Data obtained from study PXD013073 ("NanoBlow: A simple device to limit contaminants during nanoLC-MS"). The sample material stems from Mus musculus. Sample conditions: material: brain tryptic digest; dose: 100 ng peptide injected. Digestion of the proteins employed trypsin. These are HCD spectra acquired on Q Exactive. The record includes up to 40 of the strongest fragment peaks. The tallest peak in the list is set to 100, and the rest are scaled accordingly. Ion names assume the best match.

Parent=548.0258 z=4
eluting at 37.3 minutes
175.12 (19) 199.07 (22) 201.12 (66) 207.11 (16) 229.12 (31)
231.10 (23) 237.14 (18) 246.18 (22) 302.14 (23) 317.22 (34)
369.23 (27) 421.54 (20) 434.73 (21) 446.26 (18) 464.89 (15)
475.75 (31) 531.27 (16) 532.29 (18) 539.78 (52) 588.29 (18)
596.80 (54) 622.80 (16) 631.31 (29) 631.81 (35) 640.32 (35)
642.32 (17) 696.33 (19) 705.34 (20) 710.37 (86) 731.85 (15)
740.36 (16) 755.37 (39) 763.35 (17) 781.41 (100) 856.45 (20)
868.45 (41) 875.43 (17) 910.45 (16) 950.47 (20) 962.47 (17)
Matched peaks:
  781.41 y7
  710.37 y6
  596.80 b10++
  539.78 b9++
  640.32 b11++
  631.81 b11-NH3++
  317.22 y3
  475.75 b8++
  631.31 b11-H2O++
  302.14 int. TEA
  231.10 int. TE
  246.18 y2
  696.33 b12-NH3++
  446.26 y4
  588.29 b10-NH3++
  740.36 b13++
  531.27 b9-NH3++
  910.45 y8
  731.85 b13-NH3++
Putative peptide: KLLEAHEEQNSEAYTEAVK (secure)
PTMs: none
Molecular formula: C94H149N25O35
Calculated monoisotopic mass: 2188.0648 Da
Precursor mass error: +4.2 ppm
Intensity explained: 56%
Bonds covered: 9 of 18
Source protein: Beta-soluble NSF attachment protein (Napb, P28663)
Location: 246-264
Observed mass: 2188.074 Da